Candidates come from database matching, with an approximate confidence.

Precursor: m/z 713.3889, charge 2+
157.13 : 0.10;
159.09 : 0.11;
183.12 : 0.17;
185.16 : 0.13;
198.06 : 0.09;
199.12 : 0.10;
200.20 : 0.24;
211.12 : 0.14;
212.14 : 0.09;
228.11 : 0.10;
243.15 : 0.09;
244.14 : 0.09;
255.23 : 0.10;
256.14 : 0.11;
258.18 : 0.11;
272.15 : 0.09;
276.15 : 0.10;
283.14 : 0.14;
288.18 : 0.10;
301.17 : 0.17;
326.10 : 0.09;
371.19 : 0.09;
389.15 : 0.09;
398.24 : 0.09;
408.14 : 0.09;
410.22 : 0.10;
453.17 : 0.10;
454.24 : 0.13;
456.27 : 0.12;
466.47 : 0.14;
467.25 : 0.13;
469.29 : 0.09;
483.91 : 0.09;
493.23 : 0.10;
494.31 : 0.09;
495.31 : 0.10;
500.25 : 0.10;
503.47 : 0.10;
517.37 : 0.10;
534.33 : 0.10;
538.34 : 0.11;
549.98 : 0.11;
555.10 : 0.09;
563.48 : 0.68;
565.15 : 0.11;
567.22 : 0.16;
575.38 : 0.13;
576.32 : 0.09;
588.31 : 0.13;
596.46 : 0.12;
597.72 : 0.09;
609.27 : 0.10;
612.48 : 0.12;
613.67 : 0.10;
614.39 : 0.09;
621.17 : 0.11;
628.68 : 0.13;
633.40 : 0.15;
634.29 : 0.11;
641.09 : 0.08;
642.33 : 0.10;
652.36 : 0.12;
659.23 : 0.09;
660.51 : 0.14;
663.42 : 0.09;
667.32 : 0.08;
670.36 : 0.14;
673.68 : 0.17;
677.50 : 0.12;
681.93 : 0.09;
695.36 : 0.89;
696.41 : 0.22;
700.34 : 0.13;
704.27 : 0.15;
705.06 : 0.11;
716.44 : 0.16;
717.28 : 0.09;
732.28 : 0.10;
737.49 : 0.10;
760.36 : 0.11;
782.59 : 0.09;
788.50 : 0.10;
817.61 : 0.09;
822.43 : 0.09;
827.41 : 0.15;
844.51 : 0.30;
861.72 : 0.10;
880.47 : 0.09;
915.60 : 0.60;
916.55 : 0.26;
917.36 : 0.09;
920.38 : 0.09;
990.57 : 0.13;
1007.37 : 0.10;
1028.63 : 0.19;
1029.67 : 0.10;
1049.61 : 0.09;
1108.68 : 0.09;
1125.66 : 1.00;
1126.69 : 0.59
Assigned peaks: 276.15 is y2, 517.37 is y4, 588.31 is y5, 716.44 is y6, 844.51 is y7, 915.60 is y8, 1028.63 is y9, 1125.66 is y10, 563.48 is y10(2+), 200.20 is b3, 301.17 is b4, 398.24 is b5, 258.18 is y2-H2O, 1108.68 is y10-NH3, 283.14 is b4-H2O, 493.23 is b6-H2O, 717.28 is y6 iso1, 916.55 is y8 iso1, 1029.67 is y9 iso1, 1126.69 is y10 iso1
Best match: AAGTPLAQQAQLEK (99%)
Monoisotopic mass: 1424.7623 Da
Error: +0.6 ppm
Bonds covered: 9 of 13
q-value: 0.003
Precursor neutral mass: 1424.763 Da
Residues whose order the peaks leave open: A1-G3, Q11-L12, E13-K14

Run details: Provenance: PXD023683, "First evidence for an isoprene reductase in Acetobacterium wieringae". Experimental condition: organism: enrichment culture (Acetobacterium wieringae and Comamonas sp.); material: cells; medium: H2/bicarbonate minimal medium; treatment: no isoprene; time: 10 days. The digestion used trypsin. Instrument = Orbitrap Fusion Lumos; fragmentation = HCD. Fragments were measured at unit resolution, so match them within 0.5 m/z.